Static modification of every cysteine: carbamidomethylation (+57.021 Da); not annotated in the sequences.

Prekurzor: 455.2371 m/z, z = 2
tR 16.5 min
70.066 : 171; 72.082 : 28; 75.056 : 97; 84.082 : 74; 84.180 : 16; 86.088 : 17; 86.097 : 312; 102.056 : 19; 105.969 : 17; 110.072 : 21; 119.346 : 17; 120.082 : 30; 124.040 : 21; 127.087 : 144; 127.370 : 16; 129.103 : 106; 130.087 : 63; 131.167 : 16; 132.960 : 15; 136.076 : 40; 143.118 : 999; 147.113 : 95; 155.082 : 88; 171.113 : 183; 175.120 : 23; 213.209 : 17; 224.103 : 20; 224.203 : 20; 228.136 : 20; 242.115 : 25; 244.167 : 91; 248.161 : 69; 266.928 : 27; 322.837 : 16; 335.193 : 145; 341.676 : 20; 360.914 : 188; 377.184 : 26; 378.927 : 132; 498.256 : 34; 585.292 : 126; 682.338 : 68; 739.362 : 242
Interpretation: GIGPSYSTK
Conf.: 99%
Elemental formula: C40H64N10O14 | Calculated monoisotopic mass: 908.4603 Da | Precursor mass error: -0.8 ppm | Intensity explained: 78% | Bond coverage: 7 of 8 | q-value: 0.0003 | Species: Sordaria macrospora
What each peak is: P immonium (70.066), K-NH3 immonium (84.082), L/I immonium (86.097), GP-CO internal (127.087), y1-H2O (129.103), y1-NH3 (130.087), Y immonium (136.076), a2 (143.118), y1 (147.113), GP internal (155.082), b2 (171.113), GPS-H2O internal (224.103), b3 (228.136), GPS internal (242.115), y2 (248.161), y3 (335.193), y6(2+) (341.676), y4 (498.256), y5 (585.292), y6 (682.338), y7 (739.362)

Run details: Origin (species): Sordaria macrospora. Sample details: genotype: wild type; medium: SWG medium. The sample was digested using trypsin. Acquisition: HCD on Q Exactive HF.